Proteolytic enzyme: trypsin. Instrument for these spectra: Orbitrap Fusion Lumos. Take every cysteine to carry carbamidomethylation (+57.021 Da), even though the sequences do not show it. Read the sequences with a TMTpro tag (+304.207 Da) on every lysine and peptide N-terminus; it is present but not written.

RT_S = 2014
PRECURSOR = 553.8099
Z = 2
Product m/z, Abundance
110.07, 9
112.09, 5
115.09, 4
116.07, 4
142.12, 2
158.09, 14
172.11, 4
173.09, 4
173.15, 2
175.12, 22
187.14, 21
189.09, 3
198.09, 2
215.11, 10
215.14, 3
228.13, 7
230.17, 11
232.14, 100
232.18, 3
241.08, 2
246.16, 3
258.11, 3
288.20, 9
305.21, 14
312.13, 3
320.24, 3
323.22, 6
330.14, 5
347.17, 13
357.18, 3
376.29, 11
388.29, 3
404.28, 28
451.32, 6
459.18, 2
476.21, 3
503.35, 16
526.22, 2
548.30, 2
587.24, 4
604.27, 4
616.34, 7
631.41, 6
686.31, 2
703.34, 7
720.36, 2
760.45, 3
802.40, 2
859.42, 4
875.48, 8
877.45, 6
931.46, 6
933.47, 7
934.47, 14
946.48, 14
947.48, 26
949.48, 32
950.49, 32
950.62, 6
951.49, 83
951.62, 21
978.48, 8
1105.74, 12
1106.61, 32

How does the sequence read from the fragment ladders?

Precursor record: m/z 553.8099 | charge 2+ | neutral mass 1105.605 Da.

The y series is read from the C-terminus and starts from water plus a proton (19.018):
y1 175.12: +156.10 = R
y2 232.14: +57.02 = G
y3 347.17: +115.03 = D
y4 476.21: +129.04 = E
y5 604.27: +128.06 = Q
y6 703.34: +99.07 = V
The gap from the last y ion to the whole peptide (MH+) is 403.27, which corresponds to V with the terminal +304.21

The b ladder begins at 1.007 (a proton) and is read from the N-terminus:
b1 404.28: +403.27 = V with the terminal +304.21
b2 503.35: +99.07 = V
b3 631.41: +128.06 = Q
b4 760.45: +129.04 = E
b5 875.48: +115.03 = D
From the final b ion to the whole peptide (MH+ minus water): 213.12 = a gap, perhaps G + R, or N + V

We match the spectrum to VVQEDGR, calculated mass 1105.605 Da.

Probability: 99%
Identified fragments: y1 175.12; y2 232.14; y3 347.17; y4 476.21; y5 604.27; y6 703.34; b1 404.28; b2 503.35; b3 631.41; b4 760.45; b5 875.48; y1-NH3 158.09; y2-NH3 215.11; y3-NH3 330.14; y4-NH3 459.18; y5-NH3 587.24; y6-NH3 686.31; a1 376.29; prec 1106.61; internal VQE 357.18; imm R-NH3 112.09; tag ion 305.21